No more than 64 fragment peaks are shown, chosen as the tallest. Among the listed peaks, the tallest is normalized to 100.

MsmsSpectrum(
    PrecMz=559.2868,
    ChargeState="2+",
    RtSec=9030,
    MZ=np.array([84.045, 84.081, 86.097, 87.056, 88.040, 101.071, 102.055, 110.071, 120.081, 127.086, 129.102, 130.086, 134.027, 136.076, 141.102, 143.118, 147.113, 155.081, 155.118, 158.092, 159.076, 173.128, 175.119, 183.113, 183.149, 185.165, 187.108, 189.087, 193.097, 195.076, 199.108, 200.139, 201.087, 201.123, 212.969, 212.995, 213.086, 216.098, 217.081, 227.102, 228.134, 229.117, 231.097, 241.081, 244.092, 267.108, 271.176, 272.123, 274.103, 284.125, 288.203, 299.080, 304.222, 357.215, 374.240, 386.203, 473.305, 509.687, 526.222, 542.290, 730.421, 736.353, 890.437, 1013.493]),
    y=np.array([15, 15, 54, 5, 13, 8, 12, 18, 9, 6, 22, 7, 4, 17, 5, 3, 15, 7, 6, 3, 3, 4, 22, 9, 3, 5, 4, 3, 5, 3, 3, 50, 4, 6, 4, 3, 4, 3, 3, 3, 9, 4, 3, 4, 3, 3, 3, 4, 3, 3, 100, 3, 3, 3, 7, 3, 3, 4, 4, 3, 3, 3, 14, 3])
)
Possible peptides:
- NIC[Carboxymethyl]QQVNIK (prob. 0.99)
Modified residues: carboxymethylation on C3 | Calculated monoisotopic mass: 1116.5597 Da | Intensity explained: 39% | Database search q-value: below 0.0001 | Order not fixed by the main ion series: N1-I2, C3-Q5, N7-I8
Ion assignments:
Imm-L/I 86.097
a2 200.139
y1-H2O 129.102
Imm-Q-NH3 84.045
y1 147.113
Imm-K-NH3 84.081
y7 890.437
b2 228.134
Imm-Q 101.071
y1-NH3 130.086
y3 374.240
a1 87.056
y4 473.305
y3-NH3 357.215

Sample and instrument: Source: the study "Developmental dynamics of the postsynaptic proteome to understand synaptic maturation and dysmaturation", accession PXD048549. The study's record names Callithrix jacchus and Mus musculus. The sample: health: normal; time: adult; extract: postsynaptic density fraction. Digestion was done with trypsin. Precursors were fragmented using HCD; instrument: Q Exactive HF-X.